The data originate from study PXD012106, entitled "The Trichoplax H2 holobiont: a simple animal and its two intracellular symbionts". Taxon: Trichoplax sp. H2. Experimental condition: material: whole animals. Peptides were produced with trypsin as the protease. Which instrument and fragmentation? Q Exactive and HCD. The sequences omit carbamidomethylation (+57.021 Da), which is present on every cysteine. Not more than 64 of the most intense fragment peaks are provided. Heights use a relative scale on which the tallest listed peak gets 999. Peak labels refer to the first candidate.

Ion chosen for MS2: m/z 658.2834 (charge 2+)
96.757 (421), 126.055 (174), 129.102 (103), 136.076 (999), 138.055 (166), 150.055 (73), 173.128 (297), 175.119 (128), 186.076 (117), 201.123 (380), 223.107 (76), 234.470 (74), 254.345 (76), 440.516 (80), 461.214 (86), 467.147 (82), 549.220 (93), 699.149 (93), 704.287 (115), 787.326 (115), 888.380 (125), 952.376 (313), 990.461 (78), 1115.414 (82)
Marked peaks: 175.12 y1 +R, 461.21 y4 +NGD, 704.29 y6 +NE, 952.38 y8 +TM(ox), 201.12 b2 +IS, 888.38 y8-64, 549.22 y9-18(2+), 173.13 a2, 136.08 imm(Y)
Match: ISYTM(ox)NENGDR (confidence 0.99)
Modified residues: oxidation on M5; Elemental formula: C52H82N16O22S; Precursor error: +0.9 ppm; Backbone bonds with an ion: 5 of 10; Stretches of unproven order: I1-S2, T4-M5, N6-E7, N8-D10